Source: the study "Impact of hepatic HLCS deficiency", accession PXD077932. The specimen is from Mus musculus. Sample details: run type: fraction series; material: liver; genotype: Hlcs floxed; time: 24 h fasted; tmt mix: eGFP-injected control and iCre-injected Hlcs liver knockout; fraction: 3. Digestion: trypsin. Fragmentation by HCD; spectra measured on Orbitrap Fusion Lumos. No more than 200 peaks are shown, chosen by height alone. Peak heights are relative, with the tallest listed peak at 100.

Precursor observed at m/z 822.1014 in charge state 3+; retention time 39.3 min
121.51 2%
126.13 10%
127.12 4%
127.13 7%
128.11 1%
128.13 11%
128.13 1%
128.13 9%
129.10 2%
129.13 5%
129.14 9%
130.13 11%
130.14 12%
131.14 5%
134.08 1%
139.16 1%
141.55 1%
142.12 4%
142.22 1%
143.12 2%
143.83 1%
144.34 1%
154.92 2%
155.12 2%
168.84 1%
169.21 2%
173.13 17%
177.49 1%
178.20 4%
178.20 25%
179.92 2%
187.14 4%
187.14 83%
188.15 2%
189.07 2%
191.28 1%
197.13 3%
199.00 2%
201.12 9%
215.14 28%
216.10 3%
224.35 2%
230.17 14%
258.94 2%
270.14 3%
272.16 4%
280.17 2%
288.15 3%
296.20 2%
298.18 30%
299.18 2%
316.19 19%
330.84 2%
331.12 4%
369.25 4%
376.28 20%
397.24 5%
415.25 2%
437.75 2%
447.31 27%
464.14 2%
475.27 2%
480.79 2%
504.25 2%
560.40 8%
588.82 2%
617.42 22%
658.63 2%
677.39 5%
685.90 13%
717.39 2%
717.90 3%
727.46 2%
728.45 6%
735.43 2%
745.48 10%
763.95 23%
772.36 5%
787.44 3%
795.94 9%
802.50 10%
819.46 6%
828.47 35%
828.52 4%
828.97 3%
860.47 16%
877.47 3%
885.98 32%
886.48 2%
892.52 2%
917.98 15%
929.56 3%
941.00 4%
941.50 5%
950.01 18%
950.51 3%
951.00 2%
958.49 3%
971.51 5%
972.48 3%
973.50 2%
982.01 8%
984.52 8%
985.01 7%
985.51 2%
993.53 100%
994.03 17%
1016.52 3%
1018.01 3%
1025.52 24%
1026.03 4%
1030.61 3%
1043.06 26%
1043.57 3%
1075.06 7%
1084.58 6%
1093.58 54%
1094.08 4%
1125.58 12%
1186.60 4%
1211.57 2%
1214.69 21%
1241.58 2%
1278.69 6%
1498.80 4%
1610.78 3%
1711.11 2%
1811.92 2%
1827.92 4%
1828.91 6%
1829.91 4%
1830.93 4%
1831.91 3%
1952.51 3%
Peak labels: 376.28 is y1; 447.31 is y2; 560.40 is y3; 617.42 is y4; 745.48 is y5; 892.52 is y6; 1278.69 is y10; 717.90 is y11 2+; 795.94 is y13 2+; 860.47 is y14 2+; 917.98 is y15 2+; 982.01 is y16 2+; 1025.52 is y17 2+; 1075.06 is y18 2+; 1125.58 is y19 2+; 215.14 is b2; 316.19 is b3; 415.25 is b4; 1186.60 is b11; 728.45 is y5-NH3; 828.52 is y6-CH4SO; 929.56 is y7-CH4SO; 1030.61 is y8-CH4SO; 1214.69 is y10-CH4SO; 685.90 is y11-CH4SO 2+; 763.95 is y13-CH4SO 2+; 787.44 is y13-NH3 2+; 828.47 is y14-CH4SO 2+; 885.98 is y15-CH4SO 2+; 950.01 is y16-CH4SO 2+; 973.50 is y16-NH3 2+; 993.53 is y17-CH4SO 2+; 1016.52 is y17-H2O 2+; 1043.06 is y18-CH4SO 2+; 1093.58 is y19-CH4SO 2+; 197.13 is b2-H2O; 298.18 is b3-H2O; 397.24 is b4-H2O; 187.14 is a2; 270.14 is internal-TVS-H2O; 288.15 is internal-TVS; 331.12 is internal-SQD; 230.17 is whole tag; 126.13 is tag reporter; 127.12 is tag reporter; 127.13 is tag reporter; 128.13 is tag reporter; 128.13 is tag reporter; 128.13 is tag reporter; 129.13 is tag reporter; 129.14 is tag reporter; 130.13 is tag reporter; 130.14 is tag reporter; 131.14 is tag reporter; 188.15 is a2 iso1; 299.18 is b3-H2O iso1; 828.97 is y14-CH4SO 2+ iso1; 886.48 is y15-CH4SO 2+ iso1; 950.51 is y16-CH4SO 2+ iso1; 994.03 is y17-CH4SO 2+ iso1; 1026.03 is y17 2+ iso1; 1043.57 is y18-CH4SO 2+ iso1; 1094.08 is y19-CH4SO 2+ iso1
Potential peptides:
1) TITVSQDEGVRPSTTM(ox)QGLAK(tmt), 98%
Formula: C100[13C]4H179N28[15N]O37S; Cleavages seen: 15 of 20; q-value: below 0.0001; Measured neutral mass: 2463.282 Da